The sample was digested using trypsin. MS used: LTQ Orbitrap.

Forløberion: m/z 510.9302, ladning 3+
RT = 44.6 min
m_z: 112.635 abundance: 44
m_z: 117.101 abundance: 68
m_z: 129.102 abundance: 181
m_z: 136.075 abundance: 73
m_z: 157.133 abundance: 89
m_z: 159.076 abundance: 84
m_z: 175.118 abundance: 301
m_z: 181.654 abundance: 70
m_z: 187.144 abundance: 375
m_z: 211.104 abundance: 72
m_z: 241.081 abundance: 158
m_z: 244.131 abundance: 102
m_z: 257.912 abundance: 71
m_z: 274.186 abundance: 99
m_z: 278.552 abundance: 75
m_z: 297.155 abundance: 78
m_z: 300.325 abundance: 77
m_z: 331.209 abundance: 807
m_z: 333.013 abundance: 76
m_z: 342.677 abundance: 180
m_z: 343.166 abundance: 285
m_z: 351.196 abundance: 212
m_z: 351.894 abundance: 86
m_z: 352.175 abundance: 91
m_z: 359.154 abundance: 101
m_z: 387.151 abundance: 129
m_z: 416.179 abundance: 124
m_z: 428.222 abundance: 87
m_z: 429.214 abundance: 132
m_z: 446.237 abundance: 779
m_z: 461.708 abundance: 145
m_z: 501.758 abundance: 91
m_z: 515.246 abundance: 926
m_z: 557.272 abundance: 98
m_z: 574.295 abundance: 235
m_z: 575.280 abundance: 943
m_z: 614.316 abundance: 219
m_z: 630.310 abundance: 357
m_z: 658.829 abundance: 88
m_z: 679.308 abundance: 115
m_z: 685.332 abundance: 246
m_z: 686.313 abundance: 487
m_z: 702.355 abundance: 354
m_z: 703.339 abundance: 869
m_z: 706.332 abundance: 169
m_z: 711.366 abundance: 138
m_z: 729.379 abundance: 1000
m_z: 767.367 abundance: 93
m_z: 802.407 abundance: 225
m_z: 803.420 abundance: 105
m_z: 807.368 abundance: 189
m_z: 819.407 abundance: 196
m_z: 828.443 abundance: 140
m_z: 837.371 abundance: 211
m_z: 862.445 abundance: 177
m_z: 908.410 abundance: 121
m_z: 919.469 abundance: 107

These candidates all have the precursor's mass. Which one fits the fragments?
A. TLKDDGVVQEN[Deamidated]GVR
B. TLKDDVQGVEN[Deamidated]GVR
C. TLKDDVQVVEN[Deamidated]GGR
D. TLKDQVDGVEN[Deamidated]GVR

Result: A, TLKDDGVVQEN[Deamidated]GVR.

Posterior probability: 99%
Matched peaks: 175.118 is y(1), 274.186 is y(2), 331.209 is y(3), 446.237 is y(4), 575.280 is y(5), 703.339 is y(6), 352.175 is y(6)^2+, 802.407 is y(7), 658.829 is y(12)^2+, 630.310 is b(6), 729.379 is b(7), 828.443 is b(8), 429.214 is y(4)-17, 557.272 is y(5)-18, 685.332 is y(6)-18, 686.313 is y(6)-17, 343.166 is y(6)-18^2+, 711.366 is b(7)-18, 187.144 is a(2), 244.131 is internal-KD, 359.154 is internal-KDD, 387.151 is internal-DDGV, 416.179 is internal-KDDG